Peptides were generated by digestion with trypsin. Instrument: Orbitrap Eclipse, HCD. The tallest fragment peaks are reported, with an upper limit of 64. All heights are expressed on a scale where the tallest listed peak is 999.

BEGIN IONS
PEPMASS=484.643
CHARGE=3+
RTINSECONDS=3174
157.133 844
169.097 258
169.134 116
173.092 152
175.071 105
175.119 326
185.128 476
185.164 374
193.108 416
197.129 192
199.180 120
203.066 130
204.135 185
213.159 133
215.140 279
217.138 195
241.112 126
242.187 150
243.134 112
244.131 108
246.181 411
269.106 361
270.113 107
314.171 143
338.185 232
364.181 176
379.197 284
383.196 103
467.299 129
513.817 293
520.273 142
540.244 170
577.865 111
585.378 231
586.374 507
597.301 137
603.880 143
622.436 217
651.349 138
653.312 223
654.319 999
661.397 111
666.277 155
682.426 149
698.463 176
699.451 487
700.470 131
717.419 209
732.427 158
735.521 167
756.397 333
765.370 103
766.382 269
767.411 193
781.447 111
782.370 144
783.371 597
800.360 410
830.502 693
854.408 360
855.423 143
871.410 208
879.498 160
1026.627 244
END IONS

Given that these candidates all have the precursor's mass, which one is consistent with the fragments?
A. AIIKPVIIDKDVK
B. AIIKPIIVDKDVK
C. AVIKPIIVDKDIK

A (AIIKPVIIDKDVK).

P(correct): 99%
Fragment ions: a2 at 157.133, b2 at 185.128, y2 at 246.181, y9 2+ at 513.817, y10 2+ at 577.865, b11 2+ at 603.880, b6 at 622.436, y6 at 717.419, b7 at 735.521, y7 at 830.502, y9 at 1026.627